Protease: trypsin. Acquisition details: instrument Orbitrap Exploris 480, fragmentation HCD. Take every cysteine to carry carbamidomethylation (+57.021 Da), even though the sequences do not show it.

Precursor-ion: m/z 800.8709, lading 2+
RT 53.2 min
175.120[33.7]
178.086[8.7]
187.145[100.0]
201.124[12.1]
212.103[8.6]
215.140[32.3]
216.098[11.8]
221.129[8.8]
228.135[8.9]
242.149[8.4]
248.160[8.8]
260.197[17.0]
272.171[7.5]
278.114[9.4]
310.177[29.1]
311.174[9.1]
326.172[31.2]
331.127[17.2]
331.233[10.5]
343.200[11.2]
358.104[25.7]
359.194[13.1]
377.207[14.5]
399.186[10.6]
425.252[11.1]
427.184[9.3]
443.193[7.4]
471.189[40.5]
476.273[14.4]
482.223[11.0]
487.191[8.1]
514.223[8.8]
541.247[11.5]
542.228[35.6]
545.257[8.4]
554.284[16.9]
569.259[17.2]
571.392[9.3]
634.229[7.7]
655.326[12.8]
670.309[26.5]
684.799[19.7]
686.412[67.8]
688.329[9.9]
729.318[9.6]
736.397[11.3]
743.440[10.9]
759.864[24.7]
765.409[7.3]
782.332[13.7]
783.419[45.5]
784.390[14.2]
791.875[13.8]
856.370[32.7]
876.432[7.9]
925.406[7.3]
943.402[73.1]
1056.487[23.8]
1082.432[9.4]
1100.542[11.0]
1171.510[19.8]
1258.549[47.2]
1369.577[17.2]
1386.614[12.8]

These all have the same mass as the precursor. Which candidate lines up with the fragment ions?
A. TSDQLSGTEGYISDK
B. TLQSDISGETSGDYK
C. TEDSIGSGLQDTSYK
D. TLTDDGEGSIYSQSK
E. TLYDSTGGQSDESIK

Which one? B, TLQSDISGETSGDYK.

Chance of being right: 0.99
What each peak is: a2 187.145, int. IS 201.124, b2 215.140, int. QS 216.098, int. LQ 242.149, y2 310.177, b3-NH3 326.172, int. QSD 331.127, b3 343.200, y4 482.223, b5 545.257, y5 569.259, y6 670.309, y13-H2O++ 684.799, y7-NH3 782.332, b8-H2O 784.390, prec-H2O++ 791.875, y8 856.370, y9 943.402, y10 1056.487, y11 1171.510, y12 1258.549, y13-NH3 1369.577, y13 1386.614